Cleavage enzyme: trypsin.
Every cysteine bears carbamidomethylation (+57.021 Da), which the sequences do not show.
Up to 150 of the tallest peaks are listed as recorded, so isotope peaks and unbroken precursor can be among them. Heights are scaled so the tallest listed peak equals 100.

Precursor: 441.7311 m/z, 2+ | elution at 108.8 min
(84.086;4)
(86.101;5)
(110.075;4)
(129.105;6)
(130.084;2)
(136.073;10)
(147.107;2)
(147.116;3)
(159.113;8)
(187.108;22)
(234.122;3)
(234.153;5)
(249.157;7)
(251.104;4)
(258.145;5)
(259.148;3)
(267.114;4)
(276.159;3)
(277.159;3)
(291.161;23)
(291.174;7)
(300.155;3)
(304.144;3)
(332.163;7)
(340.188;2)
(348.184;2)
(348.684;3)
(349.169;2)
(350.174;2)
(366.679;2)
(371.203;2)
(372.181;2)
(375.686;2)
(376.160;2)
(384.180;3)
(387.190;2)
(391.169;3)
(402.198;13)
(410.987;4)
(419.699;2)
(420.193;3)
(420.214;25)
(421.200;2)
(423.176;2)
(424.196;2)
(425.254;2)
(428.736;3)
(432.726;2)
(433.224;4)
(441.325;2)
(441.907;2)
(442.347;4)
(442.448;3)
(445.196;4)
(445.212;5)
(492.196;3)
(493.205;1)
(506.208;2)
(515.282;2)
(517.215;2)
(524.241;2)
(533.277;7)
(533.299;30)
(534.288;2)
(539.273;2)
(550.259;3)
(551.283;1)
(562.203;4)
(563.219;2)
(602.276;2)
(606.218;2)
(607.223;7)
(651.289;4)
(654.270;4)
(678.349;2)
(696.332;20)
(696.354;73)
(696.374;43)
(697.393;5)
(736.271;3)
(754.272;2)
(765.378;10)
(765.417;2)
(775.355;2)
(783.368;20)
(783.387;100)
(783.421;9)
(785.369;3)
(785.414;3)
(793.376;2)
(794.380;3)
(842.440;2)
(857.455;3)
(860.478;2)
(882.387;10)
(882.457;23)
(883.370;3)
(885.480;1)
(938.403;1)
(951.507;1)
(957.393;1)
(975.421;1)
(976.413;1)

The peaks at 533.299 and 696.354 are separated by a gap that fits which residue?
That is a gap of 163.055, so it matches tyrosine (Y) (residue mass 163.063).

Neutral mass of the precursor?
The value is 881.448 Da, the product of (m/z − 1.00728) and 2.

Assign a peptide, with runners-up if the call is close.
VSYIEGSK - firm

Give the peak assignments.
y3 291.161, y4 420.214, y5 533.299, y6 696.354, y6++ 348.684, y7 783.387, b2 187.108, b3 350.174, y1-NH3 130.084, y4-H2O 402.198, y5-H2O 515.282, y5-H2O++ 258.145, y6-H2O 678.349, y7-H2O 765.378, b3-H2O 332.163, a2 159.113, p-H2O++ 432.726, p-NH3++ 433.224, p 882.457, int SY 251.104, int IEG 300.155, int IEGS 387.190, Imm-Y 136.073

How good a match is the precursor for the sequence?
The mass error is -2.0 ppm, as the calculated m/z is 441.7320.

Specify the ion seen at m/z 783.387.
m/z 783.387, ion y7, the last 7 residues (SYIEGSK), charge 1+.

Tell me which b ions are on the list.
b2 and b3.